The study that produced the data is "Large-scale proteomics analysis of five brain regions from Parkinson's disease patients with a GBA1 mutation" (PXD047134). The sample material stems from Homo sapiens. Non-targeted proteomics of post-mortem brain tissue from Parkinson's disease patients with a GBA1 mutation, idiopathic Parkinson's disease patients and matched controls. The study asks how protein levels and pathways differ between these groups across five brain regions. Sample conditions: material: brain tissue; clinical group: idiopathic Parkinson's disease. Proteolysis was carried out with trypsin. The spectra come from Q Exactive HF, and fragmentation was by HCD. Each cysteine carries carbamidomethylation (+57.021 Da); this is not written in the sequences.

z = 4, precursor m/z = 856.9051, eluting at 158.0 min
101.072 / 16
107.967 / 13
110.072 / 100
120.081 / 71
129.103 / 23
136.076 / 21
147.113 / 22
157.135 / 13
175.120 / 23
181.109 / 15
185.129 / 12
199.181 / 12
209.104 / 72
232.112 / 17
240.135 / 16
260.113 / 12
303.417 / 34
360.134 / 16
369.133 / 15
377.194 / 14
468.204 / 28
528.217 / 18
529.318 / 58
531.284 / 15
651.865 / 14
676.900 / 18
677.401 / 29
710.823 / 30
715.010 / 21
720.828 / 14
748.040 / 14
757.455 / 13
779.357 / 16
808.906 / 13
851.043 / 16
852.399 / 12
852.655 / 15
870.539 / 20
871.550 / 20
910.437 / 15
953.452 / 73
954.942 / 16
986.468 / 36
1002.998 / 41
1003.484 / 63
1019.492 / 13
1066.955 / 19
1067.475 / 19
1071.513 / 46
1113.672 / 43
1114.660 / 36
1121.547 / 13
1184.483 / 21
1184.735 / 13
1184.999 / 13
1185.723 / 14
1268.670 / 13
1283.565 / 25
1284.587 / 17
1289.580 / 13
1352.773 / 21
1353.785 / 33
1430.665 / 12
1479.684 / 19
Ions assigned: 110.072 = immonium H, 953.452 = y17^2+, 209.104 = b2, 120.081 = immonium F, 529.318 = y9^2+, 1071.513 = y19^2+, 1002.998 = y18^2+, 986.468 = y26^3+, 710.823 = b12^2+, 468.204 = b4, 1283.565 = b11, 175.120 = y1, 1184.483 = b10, 779.357 = b7, 181.109 = a2, 852.655 = prec-NH3^4+, 369.133 = b3, 157.135 = AI-CO internal, 1019.492 = y27^3+, 808.906 = y14^2+, 852.399 = prec-H2O^4+, 185.129 = AI internal, 1430.665 = y25^2+
Candidate: HACVPVDFEEVHVSSN(deam)ADEEDIRNAIMAIR
Confidence: 85%
Not ruled out: anything else, probability 15%
Matched intensity: 49% | From protein: Isocitrate dehydrogenase [NAD] subunit gamma, mitochondrial (IDH3G, P51553) | Species: Homo sapiens | Observed mass: 3423.591 Da | Residues whose order the peaks leave open: H1-A2, V6-D7, F8-E10, S14-N16, A17-D21, I22-I29